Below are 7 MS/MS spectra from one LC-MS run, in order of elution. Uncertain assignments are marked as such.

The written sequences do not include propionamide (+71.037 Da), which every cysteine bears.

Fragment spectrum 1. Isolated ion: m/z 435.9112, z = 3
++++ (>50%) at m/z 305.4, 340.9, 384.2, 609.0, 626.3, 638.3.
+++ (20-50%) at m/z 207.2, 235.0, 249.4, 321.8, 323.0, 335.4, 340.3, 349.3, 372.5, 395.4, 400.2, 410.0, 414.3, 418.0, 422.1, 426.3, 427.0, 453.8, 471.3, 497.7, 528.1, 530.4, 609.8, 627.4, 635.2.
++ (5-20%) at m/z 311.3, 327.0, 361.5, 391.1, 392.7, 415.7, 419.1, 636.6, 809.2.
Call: KASPLEAPFAFK - high, 90%
What each peak is: [(626.3, "b6+"), (340.9, "y6++"), (384.2, "b4+"), (249.4, "b5++"), (349.3, "b7++"), (471.3, "b9++"), (627.4, "b6+ isotope")]

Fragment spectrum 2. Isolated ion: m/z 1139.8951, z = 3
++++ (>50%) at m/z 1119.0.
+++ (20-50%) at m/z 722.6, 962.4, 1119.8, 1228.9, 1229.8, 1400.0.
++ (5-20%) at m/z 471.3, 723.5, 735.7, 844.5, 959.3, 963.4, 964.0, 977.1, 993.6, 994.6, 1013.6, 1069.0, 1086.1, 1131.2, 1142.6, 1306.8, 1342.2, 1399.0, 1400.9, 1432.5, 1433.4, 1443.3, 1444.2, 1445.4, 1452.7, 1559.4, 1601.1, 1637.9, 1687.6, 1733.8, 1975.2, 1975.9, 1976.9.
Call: SQFEKGEGVPM[Oxidation]LIAVEQDPSGNTHDIGLAYAK - high, 90%
What each peak is: [(722.6, "y14++"), (1228.9, "y23++"), (962.4, "b9+"), (1400.0, "y27++"), (963.4, "b9+ isotope"), (1601.1, "b30++"), (1975.2, "b18+"), (1399.0, "b26++"), (993.6, "y19++"), (1342.2, "b25++"), (735.7, "y7+"), (1306.8, "y25++")]

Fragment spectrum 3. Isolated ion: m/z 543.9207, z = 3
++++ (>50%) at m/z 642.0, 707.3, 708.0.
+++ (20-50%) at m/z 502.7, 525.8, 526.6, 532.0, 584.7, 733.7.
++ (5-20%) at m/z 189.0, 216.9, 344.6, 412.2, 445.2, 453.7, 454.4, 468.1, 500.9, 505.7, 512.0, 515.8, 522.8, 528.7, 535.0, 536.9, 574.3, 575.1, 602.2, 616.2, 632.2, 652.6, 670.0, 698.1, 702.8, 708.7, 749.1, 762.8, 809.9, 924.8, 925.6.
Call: DTMDFFADIPSKDK - high, 90%
What each peak is: [(707.3, "y12++"), (642.0, "y11++"), (584.7, "y10++"), (574.3, "y5+"), (216.9, "b2+"), (528.7, "b9++"), (505.7, "y13+++"), (189.0, "a2+"), (445.2, "b4-H2O+")]

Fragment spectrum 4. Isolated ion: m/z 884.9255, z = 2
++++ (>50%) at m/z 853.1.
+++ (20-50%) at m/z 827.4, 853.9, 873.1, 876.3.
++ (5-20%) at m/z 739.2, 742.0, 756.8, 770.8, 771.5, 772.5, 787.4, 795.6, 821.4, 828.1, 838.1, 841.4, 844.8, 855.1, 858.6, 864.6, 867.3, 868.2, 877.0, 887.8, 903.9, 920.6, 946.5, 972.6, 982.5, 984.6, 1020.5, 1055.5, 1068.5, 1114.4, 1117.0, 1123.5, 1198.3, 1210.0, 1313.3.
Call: DLGGIEEAYEEM[Oxidation]LKR - very high, 99%
What each peak is: [(827.4, "y14++"), (876.3, "parent-H2O++"), (984.6, "y7+"), (821.4, "y6+"), (1055.5, "y8+"), (770.8, "y13++")]

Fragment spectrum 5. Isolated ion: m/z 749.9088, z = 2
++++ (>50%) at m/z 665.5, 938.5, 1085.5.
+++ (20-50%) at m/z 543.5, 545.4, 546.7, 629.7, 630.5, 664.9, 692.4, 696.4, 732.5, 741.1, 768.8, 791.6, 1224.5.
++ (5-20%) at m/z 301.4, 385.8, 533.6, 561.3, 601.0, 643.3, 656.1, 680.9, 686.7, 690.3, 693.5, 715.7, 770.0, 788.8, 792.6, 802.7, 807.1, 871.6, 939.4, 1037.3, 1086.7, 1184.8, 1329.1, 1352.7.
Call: GIAGDFFVFKAAGAK - very high, 99%
What each peak is: [(1085.5, "y10+"), (938.5, "y9+"), (664.9, "y13++"), (629.7, "y12++"), (543.5, "y10++"), (692.4, "y7+"), (791.6, "y8+"), (1224.5, "b12+"), (741.1, "parent-H2O++"), (545.4, "y6+"), (693.5, "y7+ isotope"), (939.4, "y9+ isotope"), (792.6, "y8+ isotope"), (807.1, "b8+"), (601.0, "y11++"), (1352.7, "b14+"), (561.3, "b6+"), (690.3, "b7-H2O+")]

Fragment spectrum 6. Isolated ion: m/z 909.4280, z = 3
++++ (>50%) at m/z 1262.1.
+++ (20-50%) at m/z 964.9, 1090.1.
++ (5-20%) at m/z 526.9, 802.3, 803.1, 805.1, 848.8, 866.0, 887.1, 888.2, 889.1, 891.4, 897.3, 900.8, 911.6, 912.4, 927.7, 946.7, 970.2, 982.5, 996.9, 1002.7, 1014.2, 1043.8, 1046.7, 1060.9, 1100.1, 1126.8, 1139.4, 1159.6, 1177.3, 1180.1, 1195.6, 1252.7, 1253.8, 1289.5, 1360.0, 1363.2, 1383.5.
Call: AGLTIDDM[Oxidation]DLVEANEAFAAQSCAVGK - low, 60%
What each peak is: [(1262.1, "b24++"), (1090.1, "b21++"), (1252.7, "y12+"), (1253.8, "y12+ isotope"), (911.6, "b17++"), (1046.7, "b20++"), (1177.3, "b22++"), (802.3, "b15++"), (982.5, "b19++"), (1289.5, "b12+"), (526.9, "y10++")]

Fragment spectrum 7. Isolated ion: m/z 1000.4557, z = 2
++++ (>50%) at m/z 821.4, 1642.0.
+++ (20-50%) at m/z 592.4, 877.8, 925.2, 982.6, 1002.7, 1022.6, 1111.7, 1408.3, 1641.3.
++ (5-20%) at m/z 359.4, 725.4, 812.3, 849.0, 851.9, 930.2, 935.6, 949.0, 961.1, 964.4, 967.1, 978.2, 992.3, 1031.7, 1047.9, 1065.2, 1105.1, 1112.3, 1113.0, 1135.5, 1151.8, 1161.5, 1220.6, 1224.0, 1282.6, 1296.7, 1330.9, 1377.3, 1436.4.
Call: NMIPFDMESPFVCSGVR - high, 90%
What each peak is: [(821.4, "y14++ or a7+"), (1642.0, "y14+"), (1022.6, "y9+"), (592.4, "y5+"), (359.4, "b3+"), (935.6, "y8+"), (1151.8, "y10+"), (1282.6, "y11+")]

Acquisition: In terms of species, the sample is from Eubacterium maltosivorans. Eubacterium maltosivorans, a human intestinal acetogen, was grown on lactate plus acetate, on H2/CO2, or on glucose to find proteins involved in lactate use and in the Wood-Ljungdahl pathway. Cell proteomes from each growth condition (three biological replicates each) were compared. Cells harvested at late exponential phase; in-stage-tip preparation with DTT reduction, acrylamide alkylation, on-tip trypsin digestion on C18 membranes; nanoLC-MS/MS on an LTQ-Orbitrap XL. Conditions of this sample: material: cells; time: late exponential phase. Proteins were proteolysed with trypsin. Ion dissociation was performed by CID. Expect fragment mass errors of up to 0.5 m/z.